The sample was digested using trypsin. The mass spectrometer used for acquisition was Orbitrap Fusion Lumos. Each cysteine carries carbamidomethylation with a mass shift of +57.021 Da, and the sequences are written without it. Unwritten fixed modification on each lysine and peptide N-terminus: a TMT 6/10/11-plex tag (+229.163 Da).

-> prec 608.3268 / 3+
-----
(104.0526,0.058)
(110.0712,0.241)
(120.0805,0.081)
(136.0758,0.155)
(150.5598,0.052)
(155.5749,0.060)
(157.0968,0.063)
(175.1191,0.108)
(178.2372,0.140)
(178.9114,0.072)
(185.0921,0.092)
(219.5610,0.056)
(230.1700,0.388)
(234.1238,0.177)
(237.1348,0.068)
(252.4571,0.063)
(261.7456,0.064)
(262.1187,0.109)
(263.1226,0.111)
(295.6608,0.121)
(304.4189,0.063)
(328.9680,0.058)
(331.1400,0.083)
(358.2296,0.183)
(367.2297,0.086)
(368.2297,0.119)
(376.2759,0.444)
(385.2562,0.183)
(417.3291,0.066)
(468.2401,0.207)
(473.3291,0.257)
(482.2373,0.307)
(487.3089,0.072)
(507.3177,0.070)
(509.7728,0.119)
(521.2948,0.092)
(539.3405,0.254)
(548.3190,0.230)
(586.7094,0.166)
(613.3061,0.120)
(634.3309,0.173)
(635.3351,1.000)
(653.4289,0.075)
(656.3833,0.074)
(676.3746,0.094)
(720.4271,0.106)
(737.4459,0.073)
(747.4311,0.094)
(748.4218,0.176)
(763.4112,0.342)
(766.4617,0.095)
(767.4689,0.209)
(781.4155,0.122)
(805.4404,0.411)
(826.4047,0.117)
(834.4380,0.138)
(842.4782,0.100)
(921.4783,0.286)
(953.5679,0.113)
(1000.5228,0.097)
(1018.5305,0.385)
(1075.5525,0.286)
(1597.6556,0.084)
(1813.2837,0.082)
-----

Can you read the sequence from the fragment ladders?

The neutral mass of the precursor (m/z 608.3268, 3+) is 1821.959 Da.

Take water plus a proton (19.018) as the start and read the y series from the C-terminus:
y1 175.1191: +156.1013 = R
y3 385.2562: +210.1371 = a gap (could be L/I + P, in either order)
y4 548.3190: +163.0628 = Y
y5 676.3746: +128.0556 = Q
y6 763.4112: +87.0366 = S
y8 921.4783: +158.0671 = a gap (could be A + S, or G + T, in either order)
y9 1018.5305: +97.0522 = P
y10 1075.5525: +57.0220 = G
From the last y ion to the whole peptide (MH+): 747.41 = a stretch of undetermined residues

Starting from a proton (1.007), the b series reads from the N-terminus:
b1 358.2296: +357.2223 = Q with the terminal +229.16
b2 521.2948: +163.0652 = Y
b3 635.3351: +114.0403 = N
b4 748.4218: +113.0867 = L/I
b5 805.4404: +57.0186 = G

Combined: QYNLGP(158.0671 Da)SQY(210.1371 Da)R. These steps give only the mass of each gap. L stands for leucine or isoleucine, which have the same mass.

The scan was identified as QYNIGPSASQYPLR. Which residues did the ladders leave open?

158.0671 Da is SA, whose residues add up to 158.069.
210.1371 Da is PL, whose residues add up to 210.137.
The peptide's calculated mass is 1821.958 Da.

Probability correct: 0.99
Peak labels:
- imm. Y, 136.08
- int(PS-CO), 157.10
- y1, 175.12
- int(PS), 185.09
- tag ion, 230.17
- b1, 358.23
- y3-NH3, 368.23
- y3, 385.26
- y9++, 509.77
- b2, 521.29
- y4, 548.32
- b3, 635.34
- y5, 676.37
- a4, 720.43
- b4, 748.42
- y6, 763.41
- b5, 805.44
- y8, 921.48
- y9-H2O, 1000.52
- y9, 1018.53
- y10, 1075.55